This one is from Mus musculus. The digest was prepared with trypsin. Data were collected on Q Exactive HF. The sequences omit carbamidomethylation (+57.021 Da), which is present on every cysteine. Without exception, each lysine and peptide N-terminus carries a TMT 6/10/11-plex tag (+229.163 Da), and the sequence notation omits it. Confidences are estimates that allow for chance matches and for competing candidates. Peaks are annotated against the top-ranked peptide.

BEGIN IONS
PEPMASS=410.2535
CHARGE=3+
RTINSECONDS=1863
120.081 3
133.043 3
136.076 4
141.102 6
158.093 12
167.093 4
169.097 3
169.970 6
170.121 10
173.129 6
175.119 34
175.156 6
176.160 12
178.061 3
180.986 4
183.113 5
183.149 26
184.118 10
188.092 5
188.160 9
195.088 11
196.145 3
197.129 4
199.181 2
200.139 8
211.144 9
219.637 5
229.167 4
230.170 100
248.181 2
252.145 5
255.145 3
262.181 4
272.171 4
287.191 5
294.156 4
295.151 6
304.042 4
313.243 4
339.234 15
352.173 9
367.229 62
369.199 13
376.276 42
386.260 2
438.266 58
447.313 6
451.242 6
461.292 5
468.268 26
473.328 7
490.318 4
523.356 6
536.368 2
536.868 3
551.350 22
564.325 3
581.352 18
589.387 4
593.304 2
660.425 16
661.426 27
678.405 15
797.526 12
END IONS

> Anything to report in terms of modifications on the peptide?
None.

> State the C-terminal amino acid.
Arginine, written R.

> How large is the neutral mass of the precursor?
Applying (m/z − 1.00728) × 3 yields 1227.739 Da.

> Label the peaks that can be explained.
175.119: y1; 369.199: y3; 468.268: y4; 581.352: y5; 678.405: y6; 367.229: b1; 184.118: b1++; 438.266: b2; 219.637: b2++; 551.350: b3; 158.093: y1-NH3; 295.151: y2-NH3; 352.173: y3-NH3; 451.242: y4-NH3; 564.325: y5-NH3; 339.234: a1; 523.356: a3; 167.093: int GH-CO; 183.149: int LP-CO; 195.088: int GH; 211.144: int LP; 294.156: int VGH; 230.170: cleaved tag

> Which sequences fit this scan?
HALPLVGHR (almost certain)

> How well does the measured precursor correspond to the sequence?
m/z calculated: 410.2540. Resulting error: -1.3 ppm.

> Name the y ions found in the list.
y1, y3, y4, y5 and y6.

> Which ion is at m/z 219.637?
m/z 219.637: b2++, the first 2 residues (HA), charge 2+.

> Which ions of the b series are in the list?
b1, b2 and b3.